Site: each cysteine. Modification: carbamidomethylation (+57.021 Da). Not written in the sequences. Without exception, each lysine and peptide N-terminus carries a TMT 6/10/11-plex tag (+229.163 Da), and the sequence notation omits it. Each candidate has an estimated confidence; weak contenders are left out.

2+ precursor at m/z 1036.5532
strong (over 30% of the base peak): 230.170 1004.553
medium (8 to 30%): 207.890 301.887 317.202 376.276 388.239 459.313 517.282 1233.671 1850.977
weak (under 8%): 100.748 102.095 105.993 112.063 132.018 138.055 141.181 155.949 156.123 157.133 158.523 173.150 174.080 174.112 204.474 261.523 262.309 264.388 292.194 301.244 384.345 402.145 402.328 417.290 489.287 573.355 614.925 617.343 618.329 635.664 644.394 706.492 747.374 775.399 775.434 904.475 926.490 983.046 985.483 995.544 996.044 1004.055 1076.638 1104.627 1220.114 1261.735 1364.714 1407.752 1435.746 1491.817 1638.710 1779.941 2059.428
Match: SAETEKEMANM(ox)K (secure)
Monoisotopic mass: 2071.0898 Da
Intensity explained: 61%
Bond coverage: 11 of 11
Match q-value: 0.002
Observed mass: 2071.092 Da
Residues whose order the peaks leave open: none
Interpreted peaks: {"tag ion": 230.17, "b1": 317.20, "y1": 376.28, "b2": 388.24, "y2-CH4SO": 459.31, "a3": 489.29, "b3": 517.28, "y3-CH4SO": 573.36, "b7(2+)": 617.34, "b4": 618.33, "y4-CH4SO": 644.39, "b5": 747.37, "b10(2+)": 775.40, "y5-CH4SO": 775.43, "y6-CH4SO": 904.48, "p-CH4SO(2+)": 1004.55, "a6": 1076.64, "b6": 1104.63, "b7": 1233.67, "y7-CH4SO": 1261.74, "b8": 1364.71, "a9": 1407.75, "b9": 1435.75, "y9-CH4SO": 1491.82}

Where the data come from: organism=Mus musculus. Conditions of this sample: material: heart; mixed conditions: sexes and strains or genotypes in one TMT set; fraction: 3. Enzyme: trypsin. Acquisition details: instrument Q Exactive HF, fragmentation HCD.